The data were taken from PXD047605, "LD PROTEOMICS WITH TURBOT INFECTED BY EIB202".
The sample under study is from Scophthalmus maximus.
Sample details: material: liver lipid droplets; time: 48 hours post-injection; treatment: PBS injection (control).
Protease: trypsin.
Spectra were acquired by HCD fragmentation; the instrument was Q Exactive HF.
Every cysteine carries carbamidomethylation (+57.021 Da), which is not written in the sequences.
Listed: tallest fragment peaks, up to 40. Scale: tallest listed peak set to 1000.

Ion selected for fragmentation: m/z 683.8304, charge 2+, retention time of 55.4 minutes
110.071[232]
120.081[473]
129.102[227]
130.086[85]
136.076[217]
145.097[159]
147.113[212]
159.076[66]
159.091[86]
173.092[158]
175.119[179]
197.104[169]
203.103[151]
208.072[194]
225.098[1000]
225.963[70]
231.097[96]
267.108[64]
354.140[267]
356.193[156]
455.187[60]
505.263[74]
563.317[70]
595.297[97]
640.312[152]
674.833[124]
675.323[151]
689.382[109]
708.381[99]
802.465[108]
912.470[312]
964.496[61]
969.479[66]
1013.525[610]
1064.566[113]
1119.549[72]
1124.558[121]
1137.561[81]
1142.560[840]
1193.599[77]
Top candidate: SHETGFLSWFR (prob. 99%)
Mods: none
Backbone bonds with an ion: 7 of 10
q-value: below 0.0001
Observed mass: 1365.646 Da
Residues whose order the peaks leave open: G5-F6, S8-F10
Ion assignments: 175.119 (y1); 595.297 (y4); 708.381 (y5); 912.470 (y7); 1013.525 (y8); 1142.560 (y9); 640.312 (y10(2+)); 225.098 (b2); 354.140 (b3); 455.187 (b4); 1124.558 (y9-H2O); 197.104 (a2); 159.076 (internal-TG); 203.103 (internal-ET-CO); 231.097 (internal-ET); 267.108 (internal-HE); 110.071 (immonium H); 120.081 (immonium F); 159.091 (immonium W)